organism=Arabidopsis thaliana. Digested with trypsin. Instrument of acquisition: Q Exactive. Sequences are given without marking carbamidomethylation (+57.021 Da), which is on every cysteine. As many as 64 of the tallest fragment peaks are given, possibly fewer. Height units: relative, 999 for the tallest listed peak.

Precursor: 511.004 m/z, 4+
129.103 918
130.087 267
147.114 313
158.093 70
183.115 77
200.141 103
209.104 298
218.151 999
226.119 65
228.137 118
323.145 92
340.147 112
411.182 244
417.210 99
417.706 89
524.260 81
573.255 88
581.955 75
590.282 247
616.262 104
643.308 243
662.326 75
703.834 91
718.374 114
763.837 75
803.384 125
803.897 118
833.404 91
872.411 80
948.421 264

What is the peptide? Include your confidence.
1. INAHTVKDDVDDKEQDAK (confidence 0.99)

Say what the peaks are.
147.114 y1, 218.151 y2, 590.282 y5, 718.374 y6, 833.404 y7, 417.210 y7^2+, 948.421 y8, 524.260 y9^2+, 803.384 y14^2+, 643.308 y17^3+, 228.137 b2, 662.326 b12^2+, 129.103 y1-H2O, 130.087 y1-NH3, 573.255 y5-NH3, 200.141 a2, 209.104 internal-AH

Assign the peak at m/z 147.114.
The peak at m/z 147.114 belongs to y1, i.e. the last residue (K), charge 1+.

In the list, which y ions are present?
y1, y2, y5, y6, y7, y8, y9, y14 and y17.

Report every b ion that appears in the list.
b2 and b12.